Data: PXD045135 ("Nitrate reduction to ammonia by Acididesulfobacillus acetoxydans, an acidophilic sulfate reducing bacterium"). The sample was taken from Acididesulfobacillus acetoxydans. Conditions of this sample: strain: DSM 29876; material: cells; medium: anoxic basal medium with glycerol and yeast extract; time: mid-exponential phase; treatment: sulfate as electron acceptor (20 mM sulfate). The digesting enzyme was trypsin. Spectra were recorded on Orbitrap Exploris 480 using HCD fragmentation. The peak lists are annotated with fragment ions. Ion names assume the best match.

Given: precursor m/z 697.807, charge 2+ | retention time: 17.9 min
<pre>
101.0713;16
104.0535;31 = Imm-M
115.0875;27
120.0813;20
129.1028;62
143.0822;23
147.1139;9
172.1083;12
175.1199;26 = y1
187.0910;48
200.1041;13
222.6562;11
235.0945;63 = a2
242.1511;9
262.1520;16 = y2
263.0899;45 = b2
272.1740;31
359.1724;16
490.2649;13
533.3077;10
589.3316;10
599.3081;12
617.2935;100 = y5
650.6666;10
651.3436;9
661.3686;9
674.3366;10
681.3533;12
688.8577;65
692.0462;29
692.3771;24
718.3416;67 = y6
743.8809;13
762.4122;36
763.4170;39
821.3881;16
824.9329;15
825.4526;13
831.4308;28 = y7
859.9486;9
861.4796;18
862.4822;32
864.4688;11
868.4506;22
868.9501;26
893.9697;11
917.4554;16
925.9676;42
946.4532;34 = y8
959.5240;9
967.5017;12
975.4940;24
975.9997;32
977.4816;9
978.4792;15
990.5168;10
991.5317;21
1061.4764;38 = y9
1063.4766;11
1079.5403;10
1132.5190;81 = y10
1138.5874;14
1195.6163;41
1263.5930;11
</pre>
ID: MMADDLTPEESR
Match confidence: 99%
Other contenders: none close
Formula: C55H91N15O23S2
Cleavages seen: 8 of 11
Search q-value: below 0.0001
Precursor neutral mass: 1393.599 Da
Residues whose order the peaks leave open: P8-E10
Likely interfering peptide: AAVDSGWREQKFQVGQTGK [z=3] - b2 at 143.0822; y1 at 147.1139; b3 at 242.1511; y5 at 490.2649; y6 at 589.3316; y8 at 864.4688